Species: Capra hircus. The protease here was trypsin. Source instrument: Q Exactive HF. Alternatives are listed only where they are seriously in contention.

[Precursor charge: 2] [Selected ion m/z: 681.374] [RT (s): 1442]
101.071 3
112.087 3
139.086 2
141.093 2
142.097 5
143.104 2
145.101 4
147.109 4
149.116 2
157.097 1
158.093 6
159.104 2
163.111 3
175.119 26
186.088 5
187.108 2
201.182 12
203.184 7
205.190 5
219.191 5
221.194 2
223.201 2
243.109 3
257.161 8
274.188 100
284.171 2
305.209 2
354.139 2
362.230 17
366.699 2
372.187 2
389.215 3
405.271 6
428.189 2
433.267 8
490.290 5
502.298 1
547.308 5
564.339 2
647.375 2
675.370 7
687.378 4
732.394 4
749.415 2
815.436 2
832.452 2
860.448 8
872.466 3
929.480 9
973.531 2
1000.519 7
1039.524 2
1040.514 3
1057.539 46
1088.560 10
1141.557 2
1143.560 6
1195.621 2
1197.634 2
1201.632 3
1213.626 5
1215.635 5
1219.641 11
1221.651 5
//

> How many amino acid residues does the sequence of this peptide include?
Residue count: 11.

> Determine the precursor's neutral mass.
1360.733 Da, which is the difference m/z − 1.00728 multiplied by 2.

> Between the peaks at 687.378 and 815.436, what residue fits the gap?
Spacing 128.058 -> glutamine (Q), residue mass 128.059.

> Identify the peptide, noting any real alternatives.
[+304.2054]-GAGGQGQLDVR (99%)

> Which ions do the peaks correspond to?
274.188: y2+
175.119: y1+
362.230: b1+
1088.560: b9+
929.480: y9+
860.448: b7+
257.161: y2-NH3+
433.267: b2+
1000.519: y10+
675.370: b5+
158.093: y1-NH3+
405.271: a2+
490.290: b3+
186.088: int(GQ)
547.308: b4+
732.394: b6+
687.378: y6+
112.087: immonium R-NH3
872.466: y8+
389.215: y3+
243.109: int(GGQ)
101.071: immonium Q
372.187: y3-NH3+
647.375: a5+
832.452: a7+
973.531: b8+
815.436: y7+
502.298: y4+

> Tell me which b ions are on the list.
b1, b2, b3, b4, b5, b6, b7, b8 and b9.

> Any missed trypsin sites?
None.

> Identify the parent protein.
Filamin C (FLNC, A0A452FH25), residues 993 to 1003; the same sequence is also encoded elsewhere (other genes: 1).